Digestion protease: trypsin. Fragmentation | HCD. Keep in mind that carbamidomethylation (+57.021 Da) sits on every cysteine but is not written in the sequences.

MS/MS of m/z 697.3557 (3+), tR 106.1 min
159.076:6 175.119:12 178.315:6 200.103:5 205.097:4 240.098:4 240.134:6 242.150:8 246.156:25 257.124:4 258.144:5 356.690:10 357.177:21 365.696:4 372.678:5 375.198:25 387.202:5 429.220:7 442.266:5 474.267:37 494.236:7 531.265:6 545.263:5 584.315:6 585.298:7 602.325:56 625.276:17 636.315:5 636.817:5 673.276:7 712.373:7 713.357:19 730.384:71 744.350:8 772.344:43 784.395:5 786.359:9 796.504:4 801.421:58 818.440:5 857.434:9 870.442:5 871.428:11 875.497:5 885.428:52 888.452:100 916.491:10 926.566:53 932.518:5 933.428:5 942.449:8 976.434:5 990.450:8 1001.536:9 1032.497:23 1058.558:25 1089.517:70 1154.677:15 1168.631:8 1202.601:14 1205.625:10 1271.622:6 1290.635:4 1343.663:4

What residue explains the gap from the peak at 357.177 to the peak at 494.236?
The distance between the peaks is 137.059, which fits the residue mass of histidine (H), 137.059.

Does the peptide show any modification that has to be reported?
No, there is none to report.

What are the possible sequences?
VGAEHMFIFGLSAQQVEAR
Estimated confidence: very high

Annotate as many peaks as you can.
[(888.452, "y_8"), (730.384, "y_6"), (1089.517, "b_10"), (801.421, "y_7"), (602.325, "y_5"), (885.428, "b_8"), (772.344, "b_7"), (474.267, "y_4"), (1058.558, "y_10"), (246.156, "y_2"), (375.198, "y_3"), (1032.497, "b_9"), (357.177, "b_4"), (713.357, "y_6-NH3"), (625.276, "b_6"), (1202.601, "b_11"), (175.119, "y_1"), (871.428, "y_8-NH3"), (356.690, "y_6-H2O^2"), (1205.625, "y_11"), (1001.536, "y_9"), (857.434, "a_8"), (744.350, "a_7"), (494.236, "b_5"), (712.373, "y_6-H2O"), (585.298, "y_5-NH3"), (584.315, "y_5-H2O"), (240.134, "int(GLS-H2O)"), (159.076, "int(SA)"), (1271.622, "b_12-H2O"), (200.103, "int(AQ)"), (545.263, "b_10^2"), (870.442, "y_8-H2O"), (784.395, "y_7-NH3"), (258.144, "int(GLS)"), (636.817, "b_12-H2O^2 13C"), (636.315, "b_12-H2O^2"), (365.696, "y_6^2"), (257.124, "int(QQ)"), (205.097, "int(FG)")]

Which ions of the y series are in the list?
y1, y2, y3, y4, y5, y6, y7, y8, y9, y10 and y11.

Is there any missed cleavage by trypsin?
None present.

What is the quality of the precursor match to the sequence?
A theoretical m/z of 697.3544 puts the error at +1.8 ppm.